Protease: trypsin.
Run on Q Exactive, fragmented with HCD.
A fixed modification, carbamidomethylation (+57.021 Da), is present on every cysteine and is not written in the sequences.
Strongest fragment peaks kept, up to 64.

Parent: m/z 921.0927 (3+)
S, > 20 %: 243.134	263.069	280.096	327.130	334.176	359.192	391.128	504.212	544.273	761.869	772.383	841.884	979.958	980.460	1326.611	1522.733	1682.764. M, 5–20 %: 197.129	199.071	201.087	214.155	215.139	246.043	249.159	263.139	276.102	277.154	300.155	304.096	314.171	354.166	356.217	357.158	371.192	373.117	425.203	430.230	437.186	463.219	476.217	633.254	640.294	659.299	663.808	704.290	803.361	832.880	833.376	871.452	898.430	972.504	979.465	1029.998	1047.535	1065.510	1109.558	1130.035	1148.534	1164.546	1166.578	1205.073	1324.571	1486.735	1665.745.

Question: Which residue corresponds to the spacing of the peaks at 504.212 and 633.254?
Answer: The observed gap, 129.042, agrees with the residue mass of glutamate (E), 129.043.

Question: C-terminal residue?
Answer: K = lysine.

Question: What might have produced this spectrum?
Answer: DM[Oxidation]QLEAVYICPVCGHTVLDNAPDK
Match confidence: 99%

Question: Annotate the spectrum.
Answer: 197.13 (int. PV) | 199.07 (b2-CH4SO) | 201.09 (int. EA) | 215.14 (int. LE-CO) | 243.13 (int. LE) | 249.16 (int. YI-CO) | 263.07 (b2) | 263.14 (int. VY) | 276.10 (int. M[Oxidation]Q) | 277.15 (int. YI) | 300.16 (int. EAV) | 314.17 (int. LEA) | 327.13 (b3-CH4SO) | 334.18 (int. AVY) | 357.16 (int. CPV) | 359.19 (y3) | 371.19 (int. QLE) | 373.12 (b3-H2O) | 391.13 (b3) | 430.23 (y4) | 437.19 (int. YIC) | 463.22 (int. EAVY) | 476.22 (a4) | 504.21 (b4) | 544.27 (y5) | 633.25 (b5) | 640.29 (b6-CH4SO) | 659.30 (y6) | 663.81 (y12^2+) | 704.29 (b6) | 761.87 (y14^2+) | 772.38 (y7) | 803.36 (b7) | 832.88 (y15-H2O^2+) | 833.38 (y15-NH3^2+) | 841.88 (y15^2+) | 871.45 (y8) | 898.43 (y16^2+) | 972.50 (y9) | 979.96 (y17^2+) | 980.46 (y17^2+ isotope) | 1109.56 (y10) | 1166.58 (y11) | 1326.61 (y12) | 1522.73 (y14) | 1665.75 (y15-NH3) | 1682.76 (y15)